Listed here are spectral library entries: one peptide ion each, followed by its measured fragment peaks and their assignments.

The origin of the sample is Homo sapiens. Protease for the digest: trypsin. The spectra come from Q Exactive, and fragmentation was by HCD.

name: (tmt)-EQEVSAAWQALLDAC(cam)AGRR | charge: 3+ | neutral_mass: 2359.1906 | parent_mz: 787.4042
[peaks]
136.076	94
159.092	810 (imm(W))
175.119	338 (y1)
230.170	293 (intact tag)
298.119	84
315.145	117 (internal-WQ)
331.218	135 (y2)
345.677	773 (y6++)
359.213	169 (b1)
392.706	178
401.711	74
428.225	161
442.253	91 (y4-NH3)
487.271	161 (b2)
516.236	99
534.246	143
551.793	79 (y10++)
565.789	81
588.319	97 (a3)
616.315	490 (b3)
630.316	96
665.336	84
673.321	196 (y6-NH3)
690.348	198 (y6)
715.384	280 (b4)
719.430	98
745.340	73
784.404	178 (b5-H2O)
802.415	343 (b5)
855.442	163 (b6-H2O)
873.452	518 (b6)
901.433	128 (y8-NH3)
928.544	88
944.490	999 (b7)
1014.515	97 (y9-NH3)
1085.555	131 (y10-NH3)
1101.540	94
1102.040	157
1102.549	249
1130.569	130 (b8)
END
Confidence: 0.99